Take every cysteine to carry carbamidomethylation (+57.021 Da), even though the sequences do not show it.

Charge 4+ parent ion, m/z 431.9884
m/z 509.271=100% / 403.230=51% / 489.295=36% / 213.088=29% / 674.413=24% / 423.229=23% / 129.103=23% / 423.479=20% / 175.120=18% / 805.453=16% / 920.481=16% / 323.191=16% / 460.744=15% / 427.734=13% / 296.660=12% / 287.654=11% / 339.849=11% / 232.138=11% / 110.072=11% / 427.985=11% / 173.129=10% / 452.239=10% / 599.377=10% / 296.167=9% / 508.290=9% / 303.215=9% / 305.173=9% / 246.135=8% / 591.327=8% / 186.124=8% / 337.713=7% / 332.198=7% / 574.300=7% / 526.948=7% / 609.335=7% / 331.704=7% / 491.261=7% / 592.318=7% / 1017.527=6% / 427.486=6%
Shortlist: {"KEIHTVPDMGKWKR": "99%"}
Formula: C77H125N23O20S
Mass error: +3.1 ppm
Matched intensity: 77%
Backbone bonds with an ion: 10 of 13
Protein match: Serine/threonine-protein phosphatase 2A activator (PTPA, Q15257)
Location: 28-41
Organism: Homo sapiens
Precursor neutral mass: 1723.924 Da
Order not fixed by the main ion series: K1-I3, G10-K11
Annotated peaks: 110.07 = Imm-H, 175.12 = y1, 186.12 = internal GK, 213.09 = internal PD, 246.14 = b4-NH3++, 296.17 = b5-H2O++, 296.66 = b5-NH3++, 303.22 = y2, 305.17 = b5++, 337.71 = y5++, 339.85 = y8+++, 403.23 = b7++, 427.49 = precursor-H2O++++, 427.73 = precursor-NH3++++, 427.99 = precursor-NH3++++ iso1, 452.24 = y11+++, 460.74 = b8++, 489.30 = y3, 491.26 = b4-NH3, 508.29 = b4, 509.27 = y8++, 591.33 = b5-H2O, 592.32 = b5-NH3, 599.38 = y4-H2O, 609.34 = b5, 674.41 = y5, 805.45 = b7, 920.48 = b8, 1017.53 = y8

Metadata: Sample species: Homo sapiens. The enzyme used for digestion was trypsin. Which fragmentation method? HCD.